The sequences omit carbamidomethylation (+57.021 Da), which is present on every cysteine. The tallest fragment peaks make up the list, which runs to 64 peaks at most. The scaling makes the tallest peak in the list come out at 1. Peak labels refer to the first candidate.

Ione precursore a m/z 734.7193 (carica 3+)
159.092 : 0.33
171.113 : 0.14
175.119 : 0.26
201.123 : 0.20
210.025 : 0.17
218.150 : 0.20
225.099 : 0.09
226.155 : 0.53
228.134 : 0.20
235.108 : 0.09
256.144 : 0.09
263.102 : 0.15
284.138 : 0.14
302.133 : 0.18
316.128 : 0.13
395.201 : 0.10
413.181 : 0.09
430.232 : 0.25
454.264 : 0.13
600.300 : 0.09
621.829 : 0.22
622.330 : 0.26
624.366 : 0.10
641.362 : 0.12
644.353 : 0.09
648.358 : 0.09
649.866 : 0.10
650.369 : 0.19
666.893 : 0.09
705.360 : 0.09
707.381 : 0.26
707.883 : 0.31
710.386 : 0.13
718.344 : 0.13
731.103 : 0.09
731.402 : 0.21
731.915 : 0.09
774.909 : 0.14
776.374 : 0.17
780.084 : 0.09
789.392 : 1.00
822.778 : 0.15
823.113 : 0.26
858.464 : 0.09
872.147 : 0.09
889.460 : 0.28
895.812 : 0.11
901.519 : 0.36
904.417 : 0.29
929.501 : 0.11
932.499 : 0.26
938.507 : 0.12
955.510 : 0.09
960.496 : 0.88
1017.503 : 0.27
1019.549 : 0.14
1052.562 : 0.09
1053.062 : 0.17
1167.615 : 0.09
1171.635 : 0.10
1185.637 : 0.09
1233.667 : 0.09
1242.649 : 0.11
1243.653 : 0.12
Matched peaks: y1 at 175.119, y6 2+ at 395.201, internal-PKLD at 454.264, y10 2+ at 621.829, y10 2+ iso1 at 622.330, b11 2+ at 649.866, b12 2+ at 707.381, b12 2+ iso1 at 707.883, b6 at 776.374, y6 at 789.392, b7 at 889.460, y7 at 904.417, a8 at 932.499, b8 at 960.496, y8 at 1017.503, b10 at 1185.637, y10 at 1242.649, y10 iso1 at 1243.653
Rank 1: [+42.0106]-MFRIEGLAPKLDPEEMKR
Conf.: fairly high, 90%
Cleavages seen: 7 of 17
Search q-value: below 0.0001
Observed mass: 2201.136 Da
Probably mixed in: FDLNSPWEAFPVYRQPPESLKLEAGDKKPDAK (5+), giving y2 at 218.150, b2 at 263.102, y4 at 430.232, y8 at 858.464, y9 at 929.501, y11 at 1171.635

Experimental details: The study covers Homo sapiens and Mus musculus. Digestion protease: trypsin. Acquisition instrument: Q Exactive.